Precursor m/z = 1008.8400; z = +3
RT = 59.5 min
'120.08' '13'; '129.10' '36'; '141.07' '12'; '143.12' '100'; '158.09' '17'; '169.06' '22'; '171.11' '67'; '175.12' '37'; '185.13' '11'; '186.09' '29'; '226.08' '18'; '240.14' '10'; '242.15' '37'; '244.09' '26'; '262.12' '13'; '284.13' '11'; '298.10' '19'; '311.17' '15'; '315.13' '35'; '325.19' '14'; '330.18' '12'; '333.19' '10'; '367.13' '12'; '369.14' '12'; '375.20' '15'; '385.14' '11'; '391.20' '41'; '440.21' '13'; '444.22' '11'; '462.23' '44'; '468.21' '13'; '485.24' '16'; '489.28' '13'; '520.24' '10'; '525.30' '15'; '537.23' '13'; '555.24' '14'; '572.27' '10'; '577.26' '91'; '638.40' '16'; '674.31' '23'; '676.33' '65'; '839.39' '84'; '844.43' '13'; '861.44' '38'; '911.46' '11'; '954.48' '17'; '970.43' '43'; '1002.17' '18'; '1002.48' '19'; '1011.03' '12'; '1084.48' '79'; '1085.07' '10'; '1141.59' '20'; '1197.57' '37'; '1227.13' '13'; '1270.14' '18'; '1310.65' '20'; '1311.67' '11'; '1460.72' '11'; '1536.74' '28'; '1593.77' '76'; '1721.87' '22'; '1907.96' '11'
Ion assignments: 175.12 (y1 +R), 391.20 (y3 +SE), 520.24 (y4 +E), 577.26 (y5 +G), 676.33 (y6 +V), 839.39 (y7 +Y), 970.43 (y8 +M), 1084.48 (y9 +N), 1197.57 (y10 +L), 1310.65 (y11 +L), 1536.74 (y13 +PE), 1593.77 (y14 +G), 1721.87 (y15 +K), 861.44 (y15^2), 1907.96 (y17 +SV), 954.48 (y17^2), 1011.03 (y18^2 +I), 1227.13 (y22^2), 171.11 (b2 +AV), 242.15 (b3 +A), 485.24 (b5 +NE), 572.27 (b6 +S), 158.09 (y1-NH3), 468.21 (b5-NH3), 143.12 (a2), 186.09 (AN internal), 226.08 (NE-H2O internal), 244.09 (NE internal), 284.13 (GPE internal), 315.13 (ANE internal), 120.08 (F immonium)
Best hit: AVANESGLN[+0.9840]FISVKGPELLNMYVGESER (low) or AVAN[+0.9840]ESGLNFISVKGPELLNMYVGESER (very low) or AVANESGLNFISVKGPELLNMYVGESER with an M+1 precursor (very low)
Species: Homo sapiens; Measured neutral mass: 3023.498 Da

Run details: Species of origin: Homo sapiens. Cleaved with trypsin. Precursors were fragmented using HCD.